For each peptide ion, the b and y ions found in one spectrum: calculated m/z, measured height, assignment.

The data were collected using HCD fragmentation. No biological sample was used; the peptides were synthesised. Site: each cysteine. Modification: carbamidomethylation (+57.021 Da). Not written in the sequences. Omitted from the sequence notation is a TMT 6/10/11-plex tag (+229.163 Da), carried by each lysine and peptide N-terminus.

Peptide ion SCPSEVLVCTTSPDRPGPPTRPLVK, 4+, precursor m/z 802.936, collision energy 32
<pre>
317.2022 [12.0] <b1>
343.2441 [7.0] <y4²⁺>
376.2757 [28.0] <y1>
475.3441 [4.0] <y2>
477.2329 [24.0] <b2>
482.9751 [100.0] <y11³⁺>
553.6683 [3.0] <y13³⁺>
568.8713 [4.0] <y8²⁺>
582.6790 [4.0] <y14³⁺>
645.9084 [30.0] <y10²⁺>
650.0441 [3.0] <y16³⁺>
661.3177 [4.0] <b4>
685.4810 [46.0] <y4>
703.3876 [15.0] <y17³⁺>
723.9590 [15.0] <y11²⁺>
736.4105 [8.0] <y18³⁺>
774.1052 [9.0] <y19³⁺>
781.4724 [61.0] <y12²⁺>
790.3603 [43.0] <b5>
807.1279 [9.0] <y20³⁺>
829.9988 [5.0] <y13²⁺>
842.0877 [33.0] <b21³⁺>
873.5148 [6.0] <y14²⁺>
889.4287 [42.0] <b6>
911.5037 [33.0] <y23³⁺>
924.0386 [7.0] <y15²⁺>
945.1561 [4.0] <b24³⁺>
959.9636 [14.0] <b15²⁺>
964.8473 [14.0] <y24³⁺>
974.5625 [11.0] <y16²⁺>
1002.5128 [32.0] <b7>
1037.0007 [7.0] <b17²⁺>
1054.5779 [23.0] <y17²⁺>
1101.5812 [16.0] <b8>
1104.1121 [11.0] <y18²⁺>
1160.6541 [9.0] <y19²⁺>
1366.7520 [9.0] <y23²⁺>
1446.7673 [5.0] <y24²⁺>
1762.8188 [12.0] <b14>
</pre>

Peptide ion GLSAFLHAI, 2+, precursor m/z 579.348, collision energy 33
<pre>
132.1019 [1.0] <y1>
203.1390 [3.0] <y2>
340.1979 [22.0] <y3>
400.2757 [1.0] <b2>
453.2820 [2.0] <y4>
478.2818 [73.0] <b7²⁺>
487.3078 [2.0] <b3>
513.8004 [39.0] <b8²⁺>
558.3448 [15.0] <b4>
705.4133 [51.0] <b5>
818.4974 [100.0] <b6>
955.5563 [1.0] <b7>
</pre>

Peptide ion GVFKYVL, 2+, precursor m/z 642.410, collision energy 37
<pre>
231.1703 [23.0] <y2>
287.1917 [23.0] <b1>
386.2601 [47.0] <b2>
445.7968 [57.0] <b4²⁺>
527.3285 [100.0] <b5²⁺>
533.3285 [38.0] <b3>
576.8627 [58.0] <b6²⁺>
751.4915 [24.0] <y4>
898.5599 [61.0] <y5>
997.6284 [42.0] <y6>
</pre>

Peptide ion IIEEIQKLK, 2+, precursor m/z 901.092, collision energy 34
<pre>
343.2543 [100.0] <b1>
376.2757 [57.7] <y1>
456.3383 [38.5] <b2>
487.8418 [3.8] <y4²⁺>
489.3598 [34.6] <y2>
544.3838 [7.7] <y5²⁺>
585.3809 [34.6] <b3>
608.9051 [11.5] <y6²⁺>
656.9156 [19.2] <b7²⁺>
673.4264 [3.8] <y7²⁺>
713.4577 [11.5] <b8²⁺>
714.4235 [57.7] <b4>
729.9684 [15.4] <y8²⁺>
827.5076 [26.9] <b5>
846.6177 [30.8] <y3>
955.5662 [23.1] <b6>
974.6763 [30.8] <y4>
1087.7604 [30.8] <y5>
1216.8030 [23.1] <y6>
1312.8241 [23.1] <b7>
1345.8456 [34.6] <y7>
1425.9081 [15.4] <b8>
1458.9296 [46.1] <y8>
</pre>

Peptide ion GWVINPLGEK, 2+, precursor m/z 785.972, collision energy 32
<pre>
287.1917 [18.0] <b1>
376.2757 [32.0] <y1>
386.7419 [2.0] <y5²⁺>
473.2710 [44.0] <b2>
505.3183 [9.0] <y2>
562.3398 [34.0] <y3>
572.3394 [68.0] <b3>
675.4238 [7.0] <y4>
685.4235 [53.0] <b4>
772.4766 [100.0] <y5>
799.4664 [74.0] <b5>
886.5195 [53.0] <y6>
896.5192 [5.0] <b6>
999.6036 [36.0] <y7>
1009.6032 [12.0] <b7>
1066.6246 [5.0] <b8>
1098.6720 [18.0] <y8>
1195.6672 [12.0] <b9>
1284.7513 [5.0] <y9>
</pre>

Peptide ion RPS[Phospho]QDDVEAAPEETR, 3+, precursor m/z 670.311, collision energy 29
<pre>
175.1190 [31.0] <y1>
193.6393 [6.0] <b1²⁺>
276.1666 [48.0] <y2>
316.1559 [14.0] <y5²⁺>
325.6649 [7.0] <b3²⁺>
386.2713 [24.0] <b1>
405.2092 [11.0] <y3>
447.2076 [69.0] <b5²⁺>
504.7211 [100.0] <b6²⁺>
554.2553 [42.0] <b7²⁺>
618.7766 [51.0] <b8²⁺>
631.3046 [87.0] <y5>
650.3224 [9.0] <b3>
654.2952 [45.0] <b9²⁺>
689.8137 [48.0] <b10²⁺>
702.3417 [32.0] <y6>
773.3788 [44.0] <y7>
802.8614 [10.0] <b12²⁺>
867.3827 [11.0] <b13²⁺>
902.4214 [40.0] <y8>
1001.4898 [39.0] <y9>
1116.5167 [30.0] <y10>
</pre>